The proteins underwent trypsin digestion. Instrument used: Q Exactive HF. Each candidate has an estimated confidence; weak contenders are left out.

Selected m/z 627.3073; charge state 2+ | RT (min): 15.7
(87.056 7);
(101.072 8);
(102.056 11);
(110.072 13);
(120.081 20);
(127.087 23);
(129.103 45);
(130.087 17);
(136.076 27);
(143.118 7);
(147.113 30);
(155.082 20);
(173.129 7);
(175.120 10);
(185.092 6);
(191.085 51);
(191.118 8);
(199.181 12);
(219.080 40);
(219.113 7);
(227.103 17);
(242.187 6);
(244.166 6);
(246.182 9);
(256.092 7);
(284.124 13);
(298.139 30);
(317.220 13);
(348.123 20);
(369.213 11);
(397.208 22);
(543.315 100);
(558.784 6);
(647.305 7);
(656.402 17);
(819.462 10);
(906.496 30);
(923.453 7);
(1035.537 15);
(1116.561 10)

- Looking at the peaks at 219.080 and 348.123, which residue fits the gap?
  The gap is 129.043, which matches glutamate (E), residue mass 129.043.

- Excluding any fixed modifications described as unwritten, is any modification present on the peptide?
  The answer is yes: oxidation on M1.

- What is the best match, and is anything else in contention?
  M(+15.99)AESYIPEAVK
P(correct): 99%
Lower-ranked matches: none

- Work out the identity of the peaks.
  543.315 y5
191.085 a2
129.103 y1-H2O
219.080 b2
298.139 int(PEA)
906.496 y8
147.113 y1
136.076 imm Y
397.208 int(PEAV)
155.082 b2-CH4SO
348.123 b3
656.402 y6
227.103 int(PE)
130.087 y1-NH3
1035.537 y9
284.124 b3-CH4SO
317.220 y3
102.056 imm E
819.462 y7
246.182 y2
647.305 b6-CH4SO

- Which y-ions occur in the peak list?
  y1, y2, y3, y5, y6, y7, y8 and y9.

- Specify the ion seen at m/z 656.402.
  m/z 656.402 corresponds to y6, i.e. the last 6 residues (IPEAVK), charge 1+.

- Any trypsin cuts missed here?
  No missed cleavages.

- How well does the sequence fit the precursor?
  Theoretical m/z = 627.3077, thus error = -0.7 ppm.